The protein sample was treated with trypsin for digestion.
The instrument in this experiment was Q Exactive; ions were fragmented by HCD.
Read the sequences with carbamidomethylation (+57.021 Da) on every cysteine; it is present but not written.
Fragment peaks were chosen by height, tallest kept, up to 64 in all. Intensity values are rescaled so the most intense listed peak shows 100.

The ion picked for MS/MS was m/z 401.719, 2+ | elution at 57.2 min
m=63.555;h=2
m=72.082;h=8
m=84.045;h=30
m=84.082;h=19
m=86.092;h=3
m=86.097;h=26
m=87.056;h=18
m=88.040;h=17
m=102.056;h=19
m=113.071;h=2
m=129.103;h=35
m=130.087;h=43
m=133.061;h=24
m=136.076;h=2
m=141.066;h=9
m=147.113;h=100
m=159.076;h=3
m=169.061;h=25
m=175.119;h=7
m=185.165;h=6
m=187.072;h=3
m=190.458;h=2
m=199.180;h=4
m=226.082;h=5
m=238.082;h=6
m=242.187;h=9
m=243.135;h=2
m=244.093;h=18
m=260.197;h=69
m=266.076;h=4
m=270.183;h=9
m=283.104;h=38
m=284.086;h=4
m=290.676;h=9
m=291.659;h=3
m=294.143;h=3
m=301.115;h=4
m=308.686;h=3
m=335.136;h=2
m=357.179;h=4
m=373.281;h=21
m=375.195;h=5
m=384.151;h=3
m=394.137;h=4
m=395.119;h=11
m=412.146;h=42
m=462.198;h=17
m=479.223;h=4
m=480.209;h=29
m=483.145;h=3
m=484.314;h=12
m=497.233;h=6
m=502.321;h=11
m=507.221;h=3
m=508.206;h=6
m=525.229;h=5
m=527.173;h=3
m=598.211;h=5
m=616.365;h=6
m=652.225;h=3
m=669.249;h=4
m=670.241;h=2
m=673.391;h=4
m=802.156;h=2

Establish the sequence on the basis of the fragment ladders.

The precursor ion (m/z 401.719, charge 2+) has a neutral mass of 801.423 Da.

y series, reading in from the C-terminus, initial value water plus a proton (19.018):
y1 147.113: +128.095 = K
y2 260.197: +113.084 = L/I
y3 373.281: +113.084 = L/I
y4 502.321: +129.040 = E
y5 616.365: +114.044 = N
y6 673.391: +57.026 = G
Final y -> MH+: 129.04 = E

b ladder, starting at 1.007 for a proton, read from the N-terminus:
b ion 187.072: +186.065 = a gap that could be W, or A + D, or E + G
b ion 301.115: +114.043 = N

The peptide assignment is EGNEILK, for which the calculated mass is 801.423 Da. The steps do not tell L from I, so the letters chosen there are not shown by the ladders.

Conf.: 99%
Fragment assignments: 84.045 -> imm(E-H2O); 84.082 -> imm(K-NH3); 86.097 -> imm(L/I); 87.056 -> imm(N); 102.056 -> a1; 129.103 -> y1-H2O; 130.087 -> y1-NH3; 147.113 -> y1; 159.076 -> a2; 169.061 -> b2-H2O; 187.072 -> b2; 226.082 -> int(NE-H2O); 242.187 -> y2-H2O; 243.135 -> int(EI); 244.093 -> int(NE); 260.197 -> y2; 283.104 -> b3-H2O; 284.086 -> b3-NH3; 301.115 -> b3; 308.686 -> y5 2+; 357.179 -> int(NEI); 373.281 -> y3; 412.146 -> b4-H2O; 484.314 -> y4-H2O; 502.321 -> y4; 525.229 -> b5-H2O; 616.365 -> y5; 673.391 -> y6